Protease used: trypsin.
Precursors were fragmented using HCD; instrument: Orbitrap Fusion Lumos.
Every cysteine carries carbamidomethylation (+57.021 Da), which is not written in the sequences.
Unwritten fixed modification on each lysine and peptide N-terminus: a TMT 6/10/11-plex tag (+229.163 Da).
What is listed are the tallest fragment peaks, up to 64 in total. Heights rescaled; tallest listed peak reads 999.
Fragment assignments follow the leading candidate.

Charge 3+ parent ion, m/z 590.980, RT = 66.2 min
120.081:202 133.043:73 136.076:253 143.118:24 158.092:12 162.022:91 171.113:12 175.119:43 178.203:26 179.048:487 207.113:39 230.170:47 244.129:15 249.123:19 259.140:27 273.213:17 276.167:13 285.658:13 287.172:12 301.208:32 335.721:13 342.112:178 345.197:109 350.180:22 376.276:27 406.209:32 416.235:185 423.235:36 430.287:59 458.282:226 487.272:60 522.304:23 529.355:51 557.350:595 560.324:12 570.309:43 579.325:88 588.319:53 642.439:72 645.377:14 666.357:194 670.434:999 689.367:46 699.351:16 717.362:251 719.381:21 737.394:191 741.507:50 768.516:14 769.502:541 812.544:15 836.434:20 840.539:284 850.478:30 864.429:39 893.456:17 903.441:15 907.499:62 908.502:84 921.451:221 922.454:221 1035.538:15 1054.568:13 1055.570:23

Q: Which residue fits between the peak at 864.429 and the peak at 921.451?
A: Gap: 57.022 | Match: glycine (G) | Residue mass: 57.021

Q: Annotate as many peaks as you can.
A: immonium F (120.08), y1-NH3 (158.09), y1 (175.12), cleaved tag (230.17), int(SGV) (244.13), y2-NH3 (259.14), a1 (273.21), y2 (276.17), b1 (301.21), y3-NH3 (406.21), b2 (416.24), y3 (423.24), b3 (487.27), y4 (522.30), a4 (560.32), b4-H2O (570.31), y5 (579.33), b4 (588.32), y6 (666.36), a5 (689.37), b5-H2O (699.35), b5 (717.36), y7-H2O (719.38), y7 (737.39), a6 (836.43), y8 (850.48), b6 (864.43), a7 (893.46), b7-H2O (903.44), y9 (907.50), b7 (921.45), b7 isotope (922.45), y10 (1054.57)

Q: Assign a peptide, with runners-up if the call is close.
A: AN(+0.98)ATEFGLASGVFTR [0.99]

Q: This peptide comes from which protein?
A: Cytosolic 10-formyltetrahydrofolate dehydrogenase (Aldh1l1, Q8R0Y6), residues 827 to 841.

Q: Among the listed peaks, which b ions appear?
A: b1, b2, b3, b4, b5, b6 and b7.

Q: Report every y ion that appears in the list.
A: y1, y2, y3, y4, y5, y6, y7, y8, y9 and y10.